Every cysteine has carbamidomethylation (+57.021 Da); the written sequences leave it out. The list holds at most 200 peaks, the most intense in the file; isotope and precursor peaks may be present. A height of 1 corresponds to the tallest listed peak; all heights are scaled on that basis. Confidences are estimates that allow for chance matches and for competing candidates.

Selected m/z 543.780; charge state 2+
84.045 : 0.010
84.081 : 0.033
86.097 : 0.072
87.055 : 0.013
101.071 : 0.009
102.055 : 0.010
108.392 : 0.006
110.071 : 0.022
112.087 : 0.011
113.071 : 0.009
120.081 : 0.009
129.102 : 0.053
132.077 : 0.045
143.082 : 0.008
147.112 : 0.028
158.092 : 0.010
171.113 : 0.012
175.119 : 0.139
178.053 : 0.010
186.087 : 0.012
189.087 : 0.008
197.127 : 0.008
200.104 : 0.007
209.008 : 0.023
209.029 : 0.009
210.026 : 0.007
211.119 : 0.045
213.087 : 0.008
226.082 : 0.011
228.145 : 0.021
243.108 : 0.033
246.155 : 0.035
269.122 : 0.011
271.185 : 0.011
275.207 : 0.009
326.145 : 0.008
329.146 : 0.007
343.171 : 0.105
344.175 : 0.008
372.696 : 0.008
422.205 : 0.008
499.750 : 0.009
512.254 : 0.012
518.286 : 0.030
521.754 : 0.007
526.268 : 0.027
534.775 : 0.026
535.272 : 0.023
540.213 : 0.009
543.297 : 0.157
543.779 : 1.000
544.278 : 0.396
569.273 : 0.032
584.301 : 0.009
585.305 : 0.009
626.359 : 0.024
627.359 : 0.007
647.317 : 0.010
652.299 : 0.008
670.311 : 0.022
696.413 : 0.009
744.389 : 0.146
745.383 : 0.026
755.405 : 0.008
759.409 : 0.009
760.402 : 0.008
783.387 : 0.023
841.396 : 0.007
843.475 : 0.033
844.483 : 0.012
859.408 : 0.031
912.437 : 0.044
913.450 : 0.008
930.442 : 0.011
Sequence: ARDPETIER
Match probability: 99%
PTMs: none
Formula: C44H75N15O17
Bonds covered: 6 of 8
Neutral mass: 1085.545 Da
Residues whose order the peaks leave open: A1-R2, P4-E5
Peak assignments: 543.779: precursor 2+, 544.278: precursor 2+ 13C, 744.389: y6, 175.119: y1, 343.171: b3, 86.097: immonium L/I, 211.119: b2-NH3, 912.437: b8, 569.273: b5, 859.408: y7, 518.286: y4, 534.775: precursor-H2O 2+, 783.387: b7, 535.272: precursor-H2O 2+ 13C, 670.311: b6, 228.145: b2, 112.087: immonium R-NH3, 158.092: y1-NH3, 102.055: immonium E, 84.045: immonium E-H2O, 499.750: y8-NH3 2+, 422.205: b4-H2O, 755.405: a7, 213.087: internal-DP, 652.299: b6-H2O, 344.175: b3 13C, 372.696: y6 2+, 326.145: b3-NH3, 841.396: y7-H2O

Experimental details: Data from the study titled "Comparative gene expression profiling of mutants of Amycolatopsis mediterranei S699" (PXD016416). Source organism: Amycolatopsis mediterranei S699. Conditions of this sample: material: cells. Digestion enzyme: trypsin. The data come from Q Exactive.